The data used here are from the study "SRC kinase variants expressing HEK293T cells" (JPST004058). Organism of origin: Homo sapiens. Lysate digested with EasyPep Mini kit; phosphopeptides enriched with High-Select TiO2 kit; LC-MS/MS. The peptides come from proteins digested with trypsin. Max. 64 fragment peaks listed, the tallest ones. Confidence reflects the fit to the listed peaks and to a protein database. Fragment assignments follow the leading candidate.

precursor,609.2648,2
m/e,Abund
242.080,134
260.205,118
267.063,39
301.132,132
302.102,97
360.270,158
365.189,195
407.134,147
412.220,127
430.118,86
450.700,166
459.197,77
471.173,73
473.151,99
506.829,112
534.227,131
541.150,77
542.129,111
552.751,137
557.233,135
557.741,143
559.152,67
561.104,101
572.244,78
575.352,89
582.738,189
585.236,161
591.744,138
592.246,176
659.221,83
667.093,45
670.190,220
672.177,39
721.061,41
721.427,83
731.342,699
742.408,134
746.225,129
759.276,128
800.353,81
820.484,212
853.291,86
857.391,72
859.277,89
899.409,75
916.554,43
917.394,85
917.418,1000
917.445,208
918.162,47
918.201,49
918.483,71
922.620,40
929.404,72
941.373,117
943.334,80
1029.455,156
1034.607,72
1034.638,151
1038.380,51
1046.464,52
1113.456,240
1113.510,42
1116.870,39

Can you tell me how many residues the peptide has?
Residue count: 9.

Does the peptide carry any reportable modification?
Yes. On the peptide: phosphorylation on Y5.

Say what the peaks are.
731.34 → y5
917.42 → y6 +W
1046.46 → y7 +E
859.28 → b6
899.41 → y6-H2O
450.70 → y6-NH3^2+
585.24 → int(Y[Phospho]EVL)

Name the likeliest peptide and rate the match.
NGEWY[Phospho]EVLK (prob. 98%)